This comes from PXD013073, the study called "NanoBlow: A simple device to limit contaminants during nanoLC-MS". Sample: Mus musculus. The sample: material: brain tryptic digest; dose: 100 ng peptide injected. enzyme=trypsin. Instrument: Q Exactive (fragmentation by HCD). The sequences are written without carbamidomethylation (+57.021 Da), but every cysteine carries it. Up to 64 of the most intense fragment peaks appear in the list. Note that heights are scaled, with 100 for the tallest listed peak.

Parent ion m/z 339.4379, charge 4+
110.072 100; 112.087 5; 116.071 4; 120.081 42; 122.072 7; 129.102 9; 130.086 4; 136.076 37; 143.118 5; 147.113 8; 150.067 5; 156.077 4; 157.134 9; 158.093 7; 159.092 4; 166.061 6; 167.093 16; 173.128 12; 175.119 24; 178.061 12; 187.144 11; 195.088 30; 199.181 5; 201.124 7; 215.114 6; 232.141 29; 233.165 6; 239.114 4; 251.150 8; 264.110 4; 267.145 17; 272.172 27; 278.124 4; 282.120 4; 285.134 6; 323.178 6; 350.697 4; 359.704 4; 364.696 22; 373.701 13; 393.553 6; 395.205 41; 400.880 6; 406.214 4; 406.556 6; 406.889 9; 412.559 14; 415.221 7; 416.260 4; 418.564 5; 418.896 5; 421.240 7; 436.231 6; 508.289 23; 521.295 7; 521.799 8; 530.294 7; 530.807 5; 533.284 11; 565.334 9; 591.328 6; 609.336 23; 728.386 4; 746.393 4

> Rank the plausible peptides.
TGHSLLHTLYGR 99%

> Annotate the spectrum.
110.072 (immonium H), 395.205 (y3), 136.076 (immonium Y), 195.088 (internal GH), 232.141 (y2), 175.119 (y1), 508.289 (y4), 609.336 (b6), 364.696 (b7-18^2), 167.093 (internal GH-28), 373.701 (b7^2), 173.128 (internal SL-28), 521.799 (y9-18^2 isotope), 251.150 (internal LH), 421.240 (y7-18^2), 201.124 (internal SL), 415.221 (b8-18^2), 158.093 (y1-17), 521.295 (y9-18^2), 215.114 (y2-17), 591.328 (b6-18), 418.896 (y11^3 isotope), 112.087 (immonium R-17), 418.564 (y11^3), 746.393 (b7), 282.120 (internal GHS), 728.386 (b7-18), 264.110 (internal GHS-18), 239.114 (internal HT), 278.124 (b3-18)

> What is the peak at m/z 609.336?
The ion b6 accounts for m/z 609.336: the first 6 residues (TGHSLL), charge 1+.